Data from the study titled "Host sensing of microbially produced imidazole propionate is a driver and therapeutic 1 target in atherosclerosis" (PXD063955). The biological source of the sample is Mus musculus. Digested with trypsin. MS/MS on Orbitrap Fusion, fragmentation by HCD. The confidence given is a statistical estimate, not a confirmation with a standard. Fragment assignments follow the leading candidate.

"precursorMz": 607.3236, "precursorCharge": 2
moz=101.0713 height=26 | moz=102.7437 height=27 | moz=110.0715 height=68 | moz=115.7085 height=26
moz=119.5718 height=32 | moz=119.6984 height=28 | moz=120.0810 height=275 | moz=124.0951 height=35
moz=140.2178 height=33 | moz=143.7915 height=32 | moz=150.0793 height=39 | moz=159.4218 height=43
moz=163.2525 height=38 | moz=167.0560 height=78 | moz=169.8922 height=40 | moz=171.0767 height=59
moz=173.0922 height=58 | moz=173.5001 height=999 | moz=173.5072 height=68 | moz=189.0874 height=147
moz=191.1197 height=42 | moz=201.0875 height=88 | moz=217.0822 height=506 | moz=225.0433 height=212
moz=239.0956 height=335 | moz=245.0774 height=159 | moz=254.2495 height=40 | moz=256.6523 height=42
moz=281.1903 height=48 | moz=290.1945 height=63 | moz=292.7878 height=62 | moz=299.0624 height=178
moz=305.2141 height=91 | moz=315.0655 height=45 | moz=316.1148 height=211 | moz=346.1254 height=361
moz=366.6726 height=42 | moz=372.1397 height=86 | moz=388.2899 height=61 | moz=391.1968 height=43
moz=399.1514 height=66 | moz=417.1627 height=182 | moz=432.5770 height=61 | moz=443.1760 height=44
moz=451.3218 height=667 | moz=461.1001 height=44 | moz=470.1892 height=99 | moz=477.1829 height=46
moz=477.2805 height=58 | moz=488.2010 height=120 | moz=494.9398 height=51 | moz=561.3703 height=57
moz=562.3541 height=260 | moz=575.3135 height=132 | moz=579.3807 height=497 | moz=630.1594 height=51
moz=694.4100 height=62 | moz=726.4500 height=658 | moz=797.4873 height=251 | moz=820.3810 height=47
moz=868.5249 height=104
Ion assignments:
451.3218	y1 +K(tmtpro)
579.3807	y2 +Q
726.4500	y3 +F
797.4873	y4 +A
868.5249	y5 +A
217.0822	b2 +TD
346.1254	b3 +E
417.1627	b4 +A
488.2010	b5 +A
561.3703	y2-H2O
562.3541	y2-NH3
399.1514	b4-H2O
470.1892	b5-H2O
189.0874	a2
173.0922	int EA-CO
201.0875	int EA
245.0774	int DE
316.1148	int DEA
101.0713	imm(Q)
120.0810	imm(F)
305.2141	tag ion
Sequence: TDEAAFQK(tmtpro) (confidence 0.99)
Modified residues: a TMTpro tag on K8; Calculated mass: 1212.6311 Da; Precursor mass error: +1.3 ppm; Bond coverage: 6 of 7; Protein match: Protein S100-A4 (S100a4, P07091)